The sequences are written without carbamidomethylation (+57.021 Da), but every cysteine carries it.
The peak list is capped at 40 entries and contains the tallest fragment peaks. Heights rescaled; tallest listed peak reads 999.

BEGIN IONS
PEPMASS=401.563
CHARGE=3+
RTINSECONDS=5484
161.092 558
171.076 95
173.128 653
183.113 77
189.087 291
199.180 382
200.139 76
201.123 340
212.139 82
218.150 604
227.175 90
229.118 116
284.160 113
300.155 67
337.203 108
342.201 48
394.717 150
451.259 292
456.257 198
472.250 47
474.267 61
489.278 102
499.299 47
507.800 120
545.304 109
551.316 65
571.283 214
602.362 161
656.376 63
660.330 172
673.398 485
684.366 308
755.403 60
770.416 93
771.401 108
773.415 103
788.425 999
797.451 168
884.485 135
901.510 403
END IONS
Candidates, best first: {"TSLLDAIRDAK": "99%"}
Modifications: none
Calculated mass: 1201.6667 Da
Cleavages seen: 8 of 10
Peaks accounted for: 788.425: y7; 218.150: y2; 161.092: a2; 673.398: y6; 901.510: y8; 199.180: internal LL-CO; 201.123: y2-NH3; 451.259: y8++; 189.087: b2; 456.257: internal DAIR; 602.362: y5; 394.717: y7++; 884.485: y8-NH3; 507.800: y9++; 229.118: internal LD; 284.160: b3-H2O; 337.203: y6++; 771.401: y7-NH3; 489.278: y4; 171.076: b2-H2O; 770.416: y7-H2O; 227.175: internal LL; 200.139: y2-H2O; 300.155: internal LDA; 551.316: y10++; 656.376: y6-NH3; 342.201: internal LLD; 472.250: y4-NH3

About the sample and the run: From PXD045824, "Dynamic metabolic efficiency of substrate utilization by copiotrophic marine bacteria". Organisms in this study: Alteromonas macleodii and Ruegeria pomeroyi DSS-3. Sample details: strain: DSS-3; material: cells; medium: glucose + acetate. Protease for the digest: trypsin. For these measurements the instrument was Orbitrap Fusion.